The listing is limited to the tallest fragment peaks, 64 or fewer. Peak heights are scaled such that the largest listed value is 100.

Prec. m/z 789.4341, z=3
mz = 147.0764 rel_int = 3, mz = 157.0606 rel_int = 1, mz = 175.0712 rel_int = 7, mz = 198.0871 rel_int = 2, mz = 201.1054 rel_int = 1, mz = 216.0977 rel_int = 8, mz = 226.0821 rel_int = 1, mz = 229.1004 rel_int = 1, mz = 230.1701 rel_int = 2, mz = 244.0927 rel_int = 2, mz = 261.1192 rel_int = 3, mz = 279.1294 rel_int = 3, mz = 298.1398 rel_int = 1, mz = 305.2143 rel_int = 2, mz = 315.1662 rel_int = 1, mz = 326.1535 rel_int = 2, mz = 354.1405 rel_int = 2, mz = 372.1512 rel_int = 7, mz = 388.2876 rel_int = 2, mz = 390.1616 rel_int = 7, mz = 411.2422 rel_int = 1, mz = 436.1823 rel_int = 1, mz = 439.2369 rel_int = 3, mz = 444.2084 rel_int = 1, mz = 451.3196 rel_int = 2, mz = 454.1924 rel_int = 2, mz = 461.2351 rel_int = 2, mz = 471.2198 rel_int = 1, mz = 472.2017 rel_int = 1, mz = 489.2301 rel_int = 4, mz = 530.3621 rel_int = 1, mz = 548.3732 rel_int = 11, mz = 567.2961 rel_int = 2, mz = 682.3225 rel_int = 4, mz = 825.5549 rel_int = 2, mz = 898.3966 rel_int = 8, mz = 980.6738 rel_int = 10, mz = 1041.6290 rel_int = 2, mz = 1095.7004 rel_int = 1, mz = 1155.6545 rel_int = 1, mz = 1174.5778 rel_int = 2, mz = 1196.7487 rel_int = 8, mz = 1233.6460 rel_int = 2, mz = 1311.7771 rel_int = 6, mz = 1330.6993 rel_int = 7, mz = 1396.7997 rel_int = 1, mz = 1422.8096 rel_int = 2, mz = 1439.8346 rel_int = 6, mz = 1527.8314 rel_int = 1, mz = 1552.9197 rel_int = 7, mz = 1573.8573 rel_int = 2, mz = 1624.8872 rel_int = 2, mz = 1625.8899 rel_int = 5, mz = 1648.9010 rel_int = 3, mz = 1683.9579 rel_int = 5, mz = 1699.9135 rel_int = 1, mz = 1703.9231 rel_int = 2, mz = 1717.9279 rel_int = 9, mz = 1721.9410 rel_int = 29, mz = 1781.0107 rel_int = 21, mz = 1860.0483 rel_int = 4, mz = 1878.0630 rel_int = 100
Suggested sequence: SSSQVPPMLQDTDK(tmtpro)PK(tmtpro) (secure, 99%)
Mods: a TMTpro tag on K14 and a TMTpro tag on K16; Matched intensity: 71%; Cleavages seen: 13 of 15; Neutral mass: 2365.280 Da; Order not fixed by the main ion series: S3-Q4
Peak annotations: 147.0764: a2 | 157.0606: b2-H2O | 175.0712: b2 | 198.0871: int(SQ-H2O) | 201.1054: int(PM-CO) | 216.0977: int(SQ) | 229.1004: int(PM) | 244.0927: b3-H2O | 305.2143: whole tag | 315.1662: int(SQV) | 326.1535: int(PPM) | 372.1512: b4-H2O | 390.1616: b4 | 439.2369: int(PPML) | 451.3196: y1 | 461.2351: a5 | 471.2198: b5-H2O | 472.2017: b5-NH3 | 489.2301: b5 | 530.3621: y2-H2O | 548.3732: y2 | 567.2961: int(PPMLQ) | 682.3225: int(PPMLQD) | 980.6738: y3 | 1095.7004: y4 | 1196.7487: y5 | 1311.7771: y6 | 1422.8096: y7-NH3 | 1439.8346: y7 | 1552.9197: y8 | 1683.9579: y9 | 1781.0107: y10 | 1860.0483: y11-H2O | 1878.0630: y11

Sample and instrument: The specimen is from Rattus norvegicus. Digestion was done with trypsin. The mass spectrometer was Q Exactive HF.